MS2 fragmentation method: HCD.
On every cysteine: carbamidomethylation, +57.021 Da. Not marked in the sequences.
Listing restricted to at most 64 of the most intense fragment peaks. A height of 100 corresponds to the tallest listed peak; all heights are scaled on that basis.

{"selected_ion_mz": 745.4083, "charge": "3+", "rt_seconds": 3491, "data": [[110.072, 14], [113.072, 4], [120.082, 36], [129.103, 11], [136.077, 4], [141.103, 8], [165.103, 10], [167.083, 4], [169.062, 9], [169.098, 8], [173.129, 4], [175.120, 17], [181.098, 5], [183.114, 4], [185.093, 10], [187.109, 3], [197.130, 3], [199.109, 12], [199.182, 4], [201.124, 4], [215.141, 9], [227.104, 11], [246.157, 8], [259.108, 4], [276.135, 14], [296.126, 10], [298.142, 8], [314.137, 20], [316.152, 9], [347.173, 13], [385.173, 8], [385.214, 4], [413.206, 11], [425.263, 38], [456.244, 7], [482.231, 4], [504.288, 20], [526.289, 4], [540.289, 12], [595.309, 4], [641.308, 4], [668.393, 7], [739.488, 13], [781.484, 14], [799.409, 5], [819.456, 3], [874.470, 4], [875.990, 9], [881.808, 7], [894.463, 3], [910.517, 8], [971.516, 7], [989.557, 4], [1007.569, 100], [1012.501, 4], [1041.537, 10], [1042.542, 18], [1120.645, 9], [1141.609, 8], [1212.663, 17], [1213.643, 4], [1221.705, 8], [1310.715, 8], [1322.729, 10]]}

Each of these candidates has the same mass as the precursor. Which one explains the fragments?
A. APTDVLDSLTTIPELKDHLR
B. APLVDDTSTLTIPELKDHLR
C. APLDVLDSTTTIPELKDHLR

The answer is APTDVLDSLTTIPELKDHLR, option A.

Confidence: very strong
Assigned peaks:
- imm H, 110.072
- a2, 141.103
- b2, 169.098
- int. SL-28, 173.129
- y1, 175.120
- int. PT-18, 181.098
- int. SL-18, 183.114
- int. LT-18, 197.130
- int. PT, 199.109
- int. SL, 201.124
- int. LT, 215.141
- int. PE, 227.104
- int. PTD-18, 296.126
- int. TDV-18, 298.142
- int. PTD, 314.137
- int. TDV, 316.152
- b4, 385.173
- int. PTDV, 413.206
- y3, 425.263
- y8(2+), 504.288
- int. PTDVL, 526.289
- y4, 540.289
- y5, 668.393
- y6, 781.484
- y14(2+), 819.456
- y15(2+), 875.990
- b9-18, 894.463
- y7, 910.517
- y8-18, 989.557
- y8, 1007.569
- y9, 1120.645
- y10, 1221.705
- y11, 1322.729